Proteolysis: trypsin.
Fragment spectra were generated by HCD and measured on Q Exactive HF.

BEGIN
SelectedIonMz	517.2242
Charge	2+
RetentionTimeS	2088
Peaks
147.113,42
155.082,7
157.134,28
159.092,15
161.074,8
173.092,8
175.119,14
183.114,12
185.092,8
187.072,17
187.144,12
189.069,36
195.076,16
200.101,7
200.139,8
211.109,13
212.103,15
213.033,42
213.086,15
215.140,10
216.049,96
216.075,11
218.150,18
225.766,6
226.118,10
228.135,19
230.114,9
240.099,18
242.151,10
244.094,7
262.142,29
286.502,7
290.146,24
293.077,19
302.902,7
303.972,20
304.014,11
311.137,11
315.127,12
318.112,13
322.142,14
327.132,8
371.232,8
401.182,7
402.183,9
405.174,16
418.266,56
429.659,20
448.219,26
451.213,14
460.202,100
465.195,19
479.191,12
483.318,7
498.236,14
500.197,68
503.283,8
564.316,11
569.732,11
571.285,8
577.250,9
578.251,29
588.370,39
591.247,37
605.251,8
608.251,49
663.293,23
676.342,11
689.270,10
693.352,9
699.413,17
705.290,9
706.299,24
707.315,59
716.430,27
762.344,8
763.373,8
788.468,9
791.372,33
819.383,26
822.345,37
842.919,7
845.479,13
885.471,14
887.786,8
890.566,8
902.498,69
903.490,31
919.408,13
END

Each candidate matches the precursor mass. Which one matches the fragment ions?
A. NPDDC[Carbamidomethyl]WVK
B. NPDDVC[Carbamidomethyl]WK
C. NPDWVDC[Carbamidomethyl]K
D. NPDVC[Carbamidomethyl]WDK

(D)
Matched b and y ions stand at 7 for A, 7 for B, 7 for C and 10 for D.

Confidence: 0.99
Marked peaks: 147.113 is y1 +K | 262.142 is y2 +D | 448.219 is y3 +W | 608.251 is y4 +C[Carbamidomethyl] | 707.315 is y5 +V | 822.345 is y6 +D | 919.408 is y7 +P | 460.202 is y7++ | 212.103 is b2 +NP | 327.132 is b3 +D | 195.076 is b2-NH3 | 159.092 is W immonium